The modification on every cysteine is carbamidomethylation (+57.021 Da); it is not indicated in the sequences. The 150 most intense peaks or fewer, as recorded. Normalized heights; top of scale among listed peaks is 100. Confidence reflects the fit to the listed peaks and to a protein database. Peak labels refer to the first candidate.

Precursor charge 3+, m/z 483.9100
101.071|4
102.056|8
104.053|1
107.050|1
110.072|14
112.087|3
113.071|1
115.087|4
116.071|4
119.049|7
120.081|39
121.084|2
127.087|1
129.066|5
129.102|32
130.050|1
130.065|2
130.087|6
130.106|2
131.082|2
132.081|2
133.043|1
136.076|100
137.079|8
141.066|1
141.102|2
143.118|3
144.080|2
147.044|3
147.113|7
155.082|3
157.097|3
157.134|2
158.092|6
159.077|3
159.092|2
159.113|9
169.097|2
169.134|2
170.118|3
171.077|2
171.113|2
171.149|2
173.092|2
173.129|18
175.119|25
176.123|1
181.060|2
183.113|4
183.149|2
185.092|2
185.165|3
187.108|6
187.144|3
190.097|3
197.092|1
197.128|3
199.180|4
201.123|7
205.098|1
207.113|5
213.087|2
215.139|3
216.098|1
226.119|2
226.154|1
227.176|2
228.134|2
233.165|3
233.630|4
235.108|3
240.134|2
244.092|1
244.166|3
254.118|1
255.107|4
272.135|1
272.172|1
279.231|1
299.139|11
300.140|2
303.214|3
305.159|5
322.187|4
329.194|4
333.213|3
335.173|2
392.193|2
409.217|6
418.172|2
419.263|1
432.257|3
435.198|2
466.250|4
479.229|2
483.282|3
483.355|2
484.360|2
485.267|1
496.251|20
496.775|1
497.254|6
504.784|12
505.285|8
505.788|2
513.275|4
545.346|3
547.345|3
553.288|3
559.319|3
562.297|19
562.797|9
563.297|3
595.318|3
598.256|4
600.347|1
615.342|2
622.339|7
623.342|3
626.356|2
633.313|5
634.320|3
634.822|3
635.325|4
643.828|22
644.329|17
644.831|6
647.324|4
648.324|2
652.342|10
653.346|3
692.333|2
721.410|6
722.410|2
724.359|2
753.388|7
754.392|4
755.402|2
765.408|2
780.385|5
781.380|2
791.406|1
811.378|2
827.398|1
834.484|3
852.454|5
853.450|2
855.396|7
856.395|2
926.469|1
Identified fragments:
* 112.087 = imm R-NH3
* 120.081 = imm F
* 121.084 = imm F M+1
* 129.102 = internal-GV-CO
* 131.082 = internal-TG-CO
* 136.076 = imm Y
* 137.079 = imm Y M+1
* 141.066 = internal-TG-H2O
* 157.097 = internal-GV
* 158.092 = y1-NH3
* 159.077 = internal-TG
* 159.113 = internal-VS-CO
* 169.097 = internal-VS-H2O
* 173.129 = internal-VT-CO
* 175.119 = y1
* 176.123 = y1 M+1
* 183.113 = internal-VT-H2O
* 187.108 = internal-VS
* 201.123 = internal-VT
* 207.113 = internal-SF-CO
* 235.108 = internal-SF
* 272.135 = internal-DR
* 299.139 = a2
* 300.140 = a2 M+1
* 305.159 = y2-NH3
* 322.187 = y2
* 392.193 = y3-NH3
* 409.217 = y3
* 435.198 = internal-YDR
* 479.229 = y4-NH3
* 496.251 = y4
* 497.254 = y4 M+1
* 504.784 = y9 2+
* 505.285 = y9 2+ M+1
* 505.788 = y9 2+ M+2
* 553.288 = y10-H2O 2+
* 562.297 = y10 2+
* 562.797 = y10 2+ M+1
* 563.297 = y10 2+ M+2
* 595.318 = y5
* 598.256 = b4
* 643.828 = y11 2+
* 644.329 = y11 2+ M+1
* 644.831 = y11 2+ M+2
* 652.342 = y6
* 653.346 = y6 M+1
* 753.388 = y7
* 754.392 = y7 M+1
* 755.402 = y7 M+2
* 827.398 = a7
* 852.454 = y8
* 853.450 = y8 M+1
* 855.396 = b7
* 856.395 = b7 M+1
Plausible peptides:
  YYDRVTGVSSFR: 0.99
Formula: C65H96N18O20
Theoretical neutral mass: 1448.7048 Da
Bonds covered: 11 of 11
Protein match: Probable ATP-dependent RNA helicase DHX37 (DHX37, Q8IY37)
Position in protein: 645-656
Taxon: Homo sapiens
Stretches of unproven order: none

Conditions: The sample analysed here came from Homo sapiens. Sample details: material: peripheral blood mononuclear cells; treatment: inflammatory stimulation plus dexamethasone; extract: nuclear proteins; method: Q Exactive LC-MS/MS. The proteins were cleaved with trypsin. Ion dissociation was performed by HCD.